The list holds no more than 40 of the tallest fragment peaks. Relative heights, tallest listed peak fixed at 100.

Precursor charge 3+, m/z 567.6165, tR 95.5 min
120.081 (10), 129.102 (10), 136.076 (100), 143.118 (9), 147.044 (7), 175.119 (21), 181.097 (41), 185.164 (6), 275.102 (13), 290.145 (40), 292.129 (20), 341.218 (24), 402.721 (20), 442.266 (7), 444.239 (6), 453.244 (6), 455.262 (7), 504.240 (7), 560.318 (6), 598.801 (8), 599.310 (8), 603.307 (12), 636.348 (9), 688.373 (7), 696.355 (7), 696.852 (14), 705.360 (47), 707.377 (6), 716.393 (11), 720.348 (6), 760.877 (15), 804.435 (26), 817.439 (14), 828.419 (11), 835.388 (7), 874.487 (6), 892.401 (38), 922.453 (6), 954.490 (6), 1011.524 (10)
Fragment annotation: y1 175.119; y2 290.145; y4 504.240; y5 603.307; y6 716.393; y7 817.439; y8 954.490; y9 1011.524; y11^2+ 598.801; y14^2+ 705.360; b2 292.129; y14-H2O^2+ 696.355; y14-NH3^2+ 696.852; y15-NH3^2+ 760.877; b2-NH3 275.102; Y immonium 136.076
Likeliest peptide: YQGGVNAGHTIVVDDR, 0.99
Modifications: none
Chemical formula: C72H113N23O25
Precursor mass error: -0.1 ppm
Intensity explained: 55%
Observed mass: 1699.828 Da
Order not fixed by the main ion series: Y1-Q2, G3-V5, N6-A7, V13-D14

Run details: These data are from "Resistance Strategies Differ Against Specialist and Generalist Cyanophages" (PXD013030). Conditions of this sample: organism: Synechococcus; treatment: cyanophage infection. Peptides were produced with trypsin as the protease. Which instrument and fragmentation? Q Exactive and HCD.